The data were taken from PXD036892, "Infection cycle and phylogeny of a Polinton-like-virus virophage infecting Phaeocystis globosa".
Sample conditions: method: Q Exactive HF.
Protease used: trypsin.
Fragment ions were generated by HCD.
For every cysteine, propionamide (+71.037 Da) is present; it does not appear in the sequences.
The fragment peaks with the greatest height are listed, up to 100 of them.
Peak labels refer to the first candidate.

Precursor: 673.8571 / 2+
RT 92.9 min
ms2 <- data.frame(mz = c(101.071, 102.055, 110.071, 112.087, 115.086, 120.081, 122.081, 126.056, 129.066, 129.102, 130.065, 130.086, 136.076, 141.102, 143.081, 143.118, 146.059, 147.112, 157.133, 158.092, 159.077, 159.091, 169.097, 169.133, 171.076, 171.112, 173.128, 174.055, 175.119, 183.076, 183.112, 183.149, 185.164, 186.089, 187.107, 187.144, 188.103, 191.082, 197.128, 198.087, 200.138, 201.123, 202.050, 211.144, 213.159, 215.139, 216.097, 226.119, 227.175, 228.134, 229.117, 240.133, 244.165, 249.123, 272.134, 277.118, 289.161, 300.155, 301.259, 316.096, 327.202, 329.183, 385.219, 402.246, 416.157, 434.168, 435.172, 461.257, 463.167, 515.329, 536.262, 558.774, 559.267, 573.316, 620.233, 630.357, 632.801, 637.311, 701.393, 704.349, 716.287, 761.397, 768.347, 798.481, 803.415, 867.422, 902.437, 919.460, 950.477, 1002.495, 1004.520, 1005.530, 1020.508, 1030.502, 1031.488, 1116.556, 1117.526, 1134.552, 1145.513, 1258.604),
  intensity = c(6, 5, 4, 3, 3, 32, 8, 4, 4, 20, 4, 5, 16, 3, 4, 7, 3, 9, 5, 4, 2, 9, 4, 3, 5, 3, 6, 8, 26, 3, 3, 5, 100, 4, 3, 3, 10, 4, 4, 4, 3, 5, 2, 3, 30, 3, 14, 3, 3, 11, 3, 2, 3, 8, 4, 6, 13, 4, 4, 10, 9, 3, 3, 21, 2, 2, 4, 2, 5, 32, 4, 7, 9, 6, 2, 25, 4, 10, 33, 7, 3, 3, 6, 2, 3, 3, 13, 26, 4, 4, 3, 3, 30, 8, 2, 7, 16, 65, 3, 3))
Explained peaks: 175.119 is y1 +R | 289.161 is y2 +N | 402.246 is y3 +L | 515.329 is y4 +I | 630.357 is y5 +D | 701.393 is y6 +A | 919.460 is y7 +W(diox) | 1020.508 is y8 +T | 1134.552 is y9 +N | 213.159 is b2 +VI | 327.202 is b3 +N | 158.092 is y1-NH3 | 272.134 is y2-NH3 | 385.219 is y3-NH3 | 902.437 is y7-NH3 | 1002.495 is y8-H2O | 1117.526 is y9-NH3 | 558.774 is y9-H2O^2 | 559.267 is y9-NH3^2 | 185.164 is a2 | 188.103 is NT-CO internal | 198.087 is NT-H2O internal | 200.138 is IN-CO internal | 201.123 is DI-CO internal | 216.097 is NT internal | 227.175 is IL internal | 228.134 is IN internal | 229.117 is DI internal | 300.155 is ADI internal | 329.183 is INT internal | 416.157 is NTW(diox)-H2O internal | 434.168 is NTW(diox) internal | 112.087 is immonium R-NH3 | 159.091 is immonium W
Peptide matches:
1. VINTW(diox)ADILNR (confidence 0.90)
PTMs: dioxidation on W5
Chemical formula: C59H95N17O19
Error: +0.5 ppm
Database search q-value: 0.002
Observed mass: 1345.700 Da